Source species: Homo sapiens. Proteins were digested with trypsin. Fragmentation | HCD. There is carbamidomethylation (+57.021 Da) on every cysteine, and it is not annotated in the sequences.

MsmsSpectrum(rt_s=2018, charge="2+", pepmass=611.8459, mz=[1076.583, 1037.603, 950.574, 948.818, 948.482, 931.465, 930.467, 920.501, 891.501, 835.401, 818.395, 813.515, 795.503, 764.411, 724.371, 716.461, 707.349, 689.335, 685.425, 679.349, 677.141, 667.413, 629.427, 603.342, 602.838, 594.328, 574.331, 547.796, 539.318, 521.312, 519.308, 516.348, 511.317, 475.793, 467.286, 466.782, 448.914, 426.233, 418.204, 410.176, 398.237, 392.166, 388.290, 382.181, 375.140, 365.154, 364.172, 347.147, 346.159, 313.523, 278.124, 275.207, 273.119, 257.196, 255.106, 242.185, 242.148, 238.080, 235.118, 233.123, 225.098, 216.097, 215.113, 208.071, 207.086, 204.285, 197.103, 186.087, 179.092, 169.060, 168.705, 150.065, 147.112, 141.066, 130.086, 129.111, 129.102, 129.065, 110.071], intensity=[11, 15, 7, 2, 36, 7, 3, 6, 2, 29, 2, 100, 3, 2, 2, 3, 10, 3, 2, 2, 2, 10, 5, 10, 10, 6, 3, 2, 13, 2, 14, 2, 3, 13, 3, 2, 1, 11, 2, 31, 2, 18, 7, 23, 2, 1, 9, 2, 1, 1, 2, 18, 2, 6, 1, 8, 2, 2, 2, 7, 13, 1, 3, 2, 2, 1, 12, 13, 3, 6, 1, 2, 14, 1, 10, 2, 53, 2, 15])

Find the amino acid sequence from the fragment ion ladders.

The precursor m/z of 611.8459 at charge 2+ translates to a neutral mass of 1221.677 Da.

Start at 19.018 (water plus a proton) and follow the y series from the C-terminus:
y1 147.112: +128.094 = K
y2 275.207: +128.095 = K
y3 388.290: +113.083 = L/I
y4 516.348: +128.058 = Q
y5 629.427: +113.079 = L/I
y6 716.461: +87.034 = S
y7 813.515: +97.054 = P
y8 950.574: +137.059 = H
y9 1037.603: +87.029 = S
Last y ion to whole peptide (MH+): 185.08 = a gap, perhaps A + N, or G + Q

b series, N-terminal end first, starting from the mass of a proton (1.007):
b2 186.087: +185.080 = a gap, perhaps A + N, or G + Q
b3 273.119: +87.032 = S
b4 410.176: +137.057 = H
b? 707.349: +297.173 = an unassigned stretch
b? 835.401: +128.052 = Q
b? 948.482: +113.081 = L/I
b? 1076.583: +128.101 = K
Delta (MH+ - H2O - last b): 128.09 = K

Reading, N- to C-terminus: [185.080]SHPSLQLKK (unresolved stretches are given as masses). I and L are not distinguished.

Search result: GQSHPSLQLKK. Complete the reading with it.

185.080 = GQ (calculated 185.080)
The peptide's calculated mass is 1221.683 Da.

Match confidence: 0.99
Fragment assignments: 147.112 (y(1)); 275.207 (y(2)); 388.290 (y(3)); 516.348 (y(4)); 629.427 (y(5)); 716.461 (y(6)); 813.515 (y(7)); 950.574 (y(8)); 475.793 (y(8)^2+); 1037.603 (y(9)); 519.308 (y(9)^2+); 186.087 (b(2)); 273.119 (b(3)); 410.176 (b(4)); 707.349 (b(7)); 835.401 (b(8)); 418.204 (b(8)^2+); 948.482 (b(9)); 1076.583 (b(10)); 129.102 (y(1)-H2O); 130.086 (y(1)-NH3); 257.196 (y(2)-H2O); 795.503 (y(7)-H2O); 466.782 (y(8)-H2O^2+); 574.331 (y(10)-H2O^2+); 169.060 (b(2)-NH3); 255.106 (b(3)-H2O); 392.166 (b(4)-H2O); 689.335 (b(7)-H2O); 930.467 (b(9)-H2O); 931.465 (b(9)-NH3); 382.181 (a(4)); 679.349 (a(7)); 602.838 (p-H2O^2+); 197.103 (internal SH-CO); 207.086 (internal SH-H2O); 216.097 (internal QS); 225.098 (internal SH); 235.118 (internal HP); 242.148 (internal LQ); 242.185 (internal LK); 426.233 (internal PSLQ); 539.318 (internal PSLQL); 667.413 (internal PSLQLK); 110.071 (imm(H)); 603.342 (p-H2O^2+ isotope)